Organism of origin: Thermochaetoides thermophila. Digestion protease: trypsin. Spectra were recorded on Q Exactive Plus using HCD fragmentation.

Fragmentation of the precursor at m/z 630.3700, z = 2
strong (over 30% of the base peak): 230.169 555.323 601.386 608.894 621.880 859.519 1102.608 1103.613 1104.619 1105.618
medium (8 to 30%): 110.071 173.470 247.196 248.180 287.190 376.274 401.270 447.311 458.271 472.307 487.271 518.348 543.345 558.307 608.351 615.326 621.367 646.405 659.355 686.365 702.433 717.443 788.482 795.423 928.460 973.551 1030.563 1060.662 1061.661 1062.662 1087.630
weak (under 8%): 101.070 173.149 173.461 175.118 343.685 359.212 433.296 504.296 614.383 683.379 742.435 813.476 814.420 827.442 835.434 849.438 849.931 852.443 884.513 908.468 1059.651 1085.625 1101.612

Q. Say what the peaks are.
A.
376.274  y(1)
433.296  y(2)
601.386  y(4)
702.433  y(5)
973.551  y(8)
287.190  b(1)
558.307  b(4)
659.355  b(5)
827.442  b(7)
621.367  precursor-H2O 2+
230.169  tag ion

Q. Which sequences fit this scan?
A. [TMT6plex]-GPSSTPAGK[TMT6plex]
Estimated probability: 0.98

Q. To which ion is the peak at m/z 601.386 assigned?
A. At m/z 601.386: y(4), corresponding to the last 4 residues (PAGK), charge 1+.